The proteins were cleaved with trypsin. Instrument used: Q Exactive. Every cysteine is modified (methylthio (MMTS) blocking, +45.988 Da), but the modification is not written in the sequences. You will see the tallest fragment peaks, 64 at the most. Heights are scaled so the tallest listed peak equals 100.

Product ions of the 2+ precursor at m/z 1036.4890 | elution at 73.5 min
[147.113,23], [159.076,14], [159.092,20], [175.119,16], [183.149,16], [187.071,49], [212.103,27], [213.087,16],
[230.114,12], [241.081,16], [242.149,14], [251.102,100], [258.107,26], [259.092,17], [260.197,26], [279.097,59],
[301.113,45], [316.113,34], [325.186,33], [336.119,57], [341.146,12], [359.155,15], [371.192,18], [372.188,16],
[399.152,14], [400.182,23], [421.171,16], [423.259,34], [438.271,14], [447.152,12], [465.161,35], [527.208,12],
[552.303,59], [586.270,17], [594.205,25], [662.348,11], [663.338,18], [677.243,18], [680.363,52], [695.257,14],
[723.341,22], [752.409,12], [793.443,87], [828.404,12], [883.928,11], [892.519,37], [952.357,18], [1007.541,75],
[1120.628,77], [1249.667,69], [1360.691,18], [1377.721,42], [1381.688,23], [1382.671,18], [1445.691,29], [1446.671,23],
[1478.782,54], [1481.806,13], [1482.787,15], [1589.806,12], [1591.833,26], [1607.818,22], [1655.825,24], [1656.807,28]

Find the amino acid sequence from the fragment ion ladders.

With a charge of 2+, the precursor at m/z 1036.4890 amounts to 2070.963 Da as a neutral molecule.

y ladder, starting at 19.018 for water plus a proton, read from the C-terminus:
y1 147.113: +128.095 = K
y2 260.197: +113.084 = L/I
y3 423.259: +163.062 = Y
y4 552.303: +129.044 = E
y5 680.363: +128.060 = Q
y6 793.443: +113.080 = L/I
y7 892.519: +99.076 = V
y8 1007.541: +115.022 = D
y9 1120.628: +113.087 = L/I
y10 1249.667: +129.039 = E
y11 1377.721: +128.054 = Q
y12 1478.782: +101.061 = T
y13 1607.818: +129.036 = E
The last y ion falls 464.15 short of MH+, which corresponds to unidentified residues

b series read N-terminus first; origin at a proton (1.007):
b2 279.097: +278.090 = possibly D + Y, or F + M, or M + M(+15.99) (order not shown)
b3 336.119: +57.022 = G
b4 465.161: +129.042 = E
b5 594.205: +129.044 = E
b6 695.257: +101.052 = T
b8 952.357: +257.100 = possibly A + W, or E + Q (order not shown)

Result: <278.090>GEETQELDVLQEYLK, incomplete where a mass is shown. L stands for leucine or isoleucine, which have the same mass.

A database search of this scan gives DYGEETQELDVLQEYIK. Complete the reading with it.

DY weighs 278.090, for the gap of 278.090.
The peptide's calculated mass is 2070.963 Da.

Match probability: 99%
Peak assignments: y(1) = 147.113, int(GE-CO) = 159.076, int(GE) = 187.071, int(TQ-H2O) = 212.103, int(TQ) = 230.114, int(EE-H2O) = 241.081, int(LQ) = 242.149, a(2) = 251.102, int(QE) = 258.107, int(EE) = 259.092, y(2) = 260.197, b(2) = 279.097, int(GEE) = 316.113, b(3) = 336.119, int(ETQ-H2O) = 341.146, int(ETQ) = 359.155, int(QEL) = 371.192, int(QEY) = 421.171, y(3) = 423.259, b(4)-H2O = 447.152, b(4) = 465.161, y(4) = 552.303, b(5) = 594.205, y(5)-H2O = 662.348, y(5)-NH3 = 663.338, b(6)-H2O = 677.243, y(5) = 680.363, b(6) = 695.257, y(6) = 793.443, y(7) = 892.519, b(8) = 952.357, y(8) = 1007.541, y(9) = 1120.628, y(10) = 1249.667, y(11)-NH3 = 1360.691, y(11) = 1377.721, y(12) = 1478.782, y(13)-H2O = 1589.806, y(13) = 1607.818